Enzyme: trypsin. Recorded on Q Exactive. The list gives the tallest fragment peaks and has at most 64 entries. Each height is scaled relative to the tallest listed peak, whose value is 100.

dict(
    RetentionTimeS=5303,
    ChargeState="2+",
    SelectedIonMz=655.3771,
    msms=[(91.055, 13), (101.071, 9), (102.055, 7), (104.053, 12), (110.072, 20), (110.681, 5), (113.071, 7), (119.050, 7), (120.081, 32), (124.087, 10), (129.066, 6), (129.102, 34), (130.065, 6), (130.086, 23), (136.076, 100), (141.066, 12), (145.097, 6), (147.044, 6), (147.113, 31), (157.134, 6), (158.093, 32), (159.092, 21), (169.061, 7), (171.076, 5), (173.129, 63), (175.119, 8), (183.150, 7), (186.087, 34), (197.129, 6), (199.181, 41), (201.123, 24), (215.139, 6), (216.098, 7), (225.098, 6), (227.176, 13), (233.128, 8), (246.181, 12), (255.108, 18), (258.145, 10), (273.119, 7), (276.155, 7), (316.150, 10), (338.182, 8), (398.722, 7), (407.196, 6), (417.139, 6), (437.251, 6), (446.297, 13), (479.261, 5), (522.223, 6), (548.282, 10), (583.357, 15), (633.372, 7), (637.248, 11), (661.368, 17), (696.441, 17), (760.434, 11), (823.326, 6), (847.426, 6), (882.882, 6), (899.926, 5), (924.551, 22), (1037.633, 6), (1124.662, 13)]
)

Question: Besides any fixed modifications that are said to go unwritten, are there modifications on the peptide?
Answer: Nope.

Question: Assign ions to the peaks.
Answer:
Imm-H	110.072
y1-H2O	129.102
y1-NH3	130.086
y1	147.113
a2	158.093
b2-NH3	169.061
b2	186.087
y2	246.181
b3-H2O	255.108
b3	273.119
internal SID	316.150
internal LHS	338.182
internal HSIV	437.251
y4	446.297
internal DILH	479.261
y5	583.357
y6	696.441
b8-NH3	847.426
y8	924.551
y9	1037.633
y10	1124.662

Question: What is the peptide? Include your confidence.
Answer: NASIDILHSIVK
P(correct): 0.99
Apparently also in the isolation window: YPIEHGIITNWDDMEK (3+), giving y2 276.155, y3 407.196, y4 522.223, y5 637.248, y6 823.326